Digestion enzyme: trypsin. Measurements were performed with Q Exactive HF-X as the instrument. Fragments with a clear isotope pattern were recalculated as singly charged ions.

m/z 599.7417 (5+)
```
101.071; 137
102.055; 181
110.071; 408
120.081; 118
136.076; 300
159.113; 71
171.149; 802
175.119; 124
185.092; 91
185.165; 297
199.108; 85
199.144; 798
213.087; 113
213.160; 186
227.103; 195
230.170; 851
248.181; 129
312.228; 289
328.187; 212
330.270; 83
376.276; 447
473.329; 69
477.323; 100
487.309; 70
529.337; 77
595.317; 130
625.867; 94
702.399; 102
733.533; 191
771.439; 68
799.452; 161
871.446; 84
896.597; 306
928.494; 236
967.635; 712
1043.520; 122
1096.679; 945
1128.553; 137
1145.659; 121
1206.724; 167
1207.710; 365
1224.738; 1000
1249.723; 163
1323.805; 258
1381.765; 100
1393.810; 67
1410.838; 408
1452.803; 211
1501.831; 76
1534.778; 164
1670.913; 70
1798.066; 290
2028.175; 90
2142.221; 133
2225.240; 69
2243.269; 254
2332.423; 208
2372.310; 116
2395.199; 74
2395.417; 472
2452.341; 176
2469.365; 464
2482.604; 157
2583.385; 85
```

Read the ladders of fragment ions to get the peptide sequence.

The precursor at m/z 599.7417 with charge 5+ has a neutral mass of 2993.672 Da.

y ladder (C-terminus first), start = water + proton (19.018):
y1 376.276: +357.258 = K(+229.16)
y2 733.533: +357.257 = K(+229.16)
y3 896.597: +163.064 = Y
y4 967.635: +71.038 = A
y5 1096.679: +129.044 = E
y6 1224.738: +128.059 = Q
y7 1323.805: +99.067 = V
y8 1410.838: +87.033 = S
y10 1670.913: +260.075 = maybe E + M; order not shown
y11 2028.175: +357.262 = K(+229.16)
y12 2142.221: +114.046 = N
y13 2243.269: +101.048 = T
y14 2372.310: +129.041 = E
y15 2469.365: +97.055 = P
End of the y ladder to MH+: 525.31 = a gap, not read here

b ladder from the N-terminus, baseline proton = 1.007:
b2 199.144: +198.137 = a gap consistent with V + V
b3 312.228: +113.084 = L/I

b 312.228 plus y 2469.365 differs from the neutral mass plus two protons by 214.09 = maybe D + V; order not shown

The steps fix [198.137 Da]L[214.09 Da]PETNK[+229.1629][260.075 Da]SVQEAYK[+229.1629]K[+229.1629], where a mass stands for residues that they leave open. L stands for leucine or isoleucine, which have the same mass.

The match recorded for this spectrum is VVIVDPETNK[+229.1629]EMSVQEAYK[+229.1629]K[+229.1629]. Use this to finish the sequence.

198.137: VV, 198.137 by calculation
214.09: VD, 214.095 by calculation
260.075: EM, 260.083 by calculation
Total: 2993.672 Da calculated, 2993.672 Da from the precursor.

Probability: 0.99
Annotated peaks: imm. Q = 101.071 | imm. E = 102.055 | imm. Y = 136.076 | a2+ = 171.149 | internal DP-CO = 185.092 | internal VI-CO = 185.165 | internal PE-CO = 199.108 | b2+ = 199.144 | internal DP = 213.087 | internal VI = 213.160 | internal PE = 227.103 | tag ion = 230.170 | b3+ = 312.228 | internal IVD = 328.187 | y1+ = 376.276 | internal K[+229.1629]E = 487.309 | internal ETNK[+229.1629] = 702.399 | y2+ = 733.533 | y9++ = 771.439 | internal PETNK[+229.1629] = 799.452 | y3+ = 896.597 | internal PETNK[+229.1629]E = 928.494 | y4+ = 967.635 | y5+ = 1096.679 | y6-H2O+ = 1206.724 | y6-NH3+ = 1207.710 | y6+ = 1224.738 | y7+ = 1323.805 | y8-NH3+ = 1393.810 | y8+ = 1410.838 | y10+ = 1670.913 | y11+ = 2028.175 | y12+ = 2142.221 | y13-H2O+ = 2225.240 | y13+ = 2243.269 | y14+ = 2372.310 | y15-NH3+ = 2452.341 | y15+ = 2469.365